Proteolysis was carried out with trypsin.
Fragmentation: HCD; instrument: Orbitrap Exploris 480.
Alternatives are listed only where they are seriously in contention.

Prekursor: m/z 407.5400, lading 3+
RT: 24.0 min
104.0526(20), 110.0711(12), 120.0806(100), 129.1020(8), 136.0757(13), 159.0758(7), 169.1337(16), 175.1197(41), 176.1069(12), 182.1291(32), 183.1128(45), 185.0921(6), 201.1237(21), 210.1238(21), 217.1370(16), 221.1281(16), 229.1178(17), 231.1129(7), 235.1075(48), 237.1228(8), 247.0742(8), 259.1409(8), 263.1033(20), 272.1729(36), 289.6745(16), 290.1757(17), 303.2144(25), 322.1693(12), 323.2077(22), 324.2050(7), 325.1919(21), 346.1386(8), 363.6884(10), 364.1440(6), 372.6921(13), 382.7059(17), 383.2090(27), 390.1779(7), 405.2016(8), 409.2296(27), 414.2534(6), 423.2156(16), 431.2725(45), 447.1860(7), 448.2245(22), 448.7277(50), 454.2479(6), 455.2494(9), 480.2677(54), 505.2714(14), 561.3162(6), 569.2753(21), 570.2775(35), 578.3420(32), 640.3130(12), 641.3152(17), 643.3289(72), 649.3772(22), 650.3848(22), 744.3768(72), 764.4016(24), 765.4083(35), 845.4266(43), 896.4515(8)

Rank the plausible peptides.
IDFTTYAHPR
Conf.: firm, 99%

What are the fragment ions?
- immonium H, 110.0711
- immonium F, 120.0806
- immonium Y, 136.0757
- y1, 175.1197
- a2, 201.1237
- b2, 229.1178
- y2, 272.1729
- y5²⁺, 322.1693
- y6-H2O²⁺, 363.6884
- y6²⁺, 372.6921
- y3, 409.2296
- y7²⁺, 423.2156
- y4, 480.2677
- y5, 643.3289
- y6, 744.3768
- y7, 845.4266